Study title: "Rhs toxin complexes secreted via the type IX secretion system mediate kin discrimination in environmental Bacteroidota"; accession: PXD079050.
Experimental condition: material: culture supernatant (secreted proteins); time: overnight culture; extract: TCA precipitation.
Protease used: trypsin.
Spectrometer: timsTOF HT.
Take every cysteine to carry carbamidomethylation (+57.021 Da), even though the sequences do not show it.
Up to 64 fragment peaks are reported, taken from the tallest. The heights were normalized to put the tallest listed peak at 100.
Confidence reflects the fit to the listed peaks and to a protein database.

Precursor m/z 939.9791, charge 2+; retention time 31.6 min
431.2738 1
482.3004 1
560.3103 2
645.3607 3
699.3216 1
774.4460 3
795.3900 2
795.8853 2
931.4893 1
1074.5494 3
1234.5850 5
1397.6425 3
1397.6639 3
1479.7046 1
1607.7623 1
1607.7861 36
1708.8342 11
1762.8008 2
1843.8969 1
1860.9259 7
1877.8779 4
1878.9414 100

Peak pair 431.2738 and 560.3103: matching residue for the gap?
The peaks are 129.0365 apart, matching glutamate (E) with residue mass 129.0426.

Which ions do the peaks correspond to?
431.2738 [y3], 560.3103 [y4], 774.4460 [y6], 1074.5494 [y9], 1234.5850 [y10], 1397.6425 [y11], 699.3216 [y11++], 1607.7861 [y13], 1708.8342 [y14], 482.3004 [b5], 645.3607 [b6], 795.3900 [y13-H2O++], 795.8853 [y13-NH3++], 1878.9414 [precursor]

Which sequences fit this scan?
GLTPIYCNGETLEQRK
Conf.: very high, 99%

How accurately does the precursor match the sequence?
Calculated m/z: 939.9726; error: +7.0 ppm.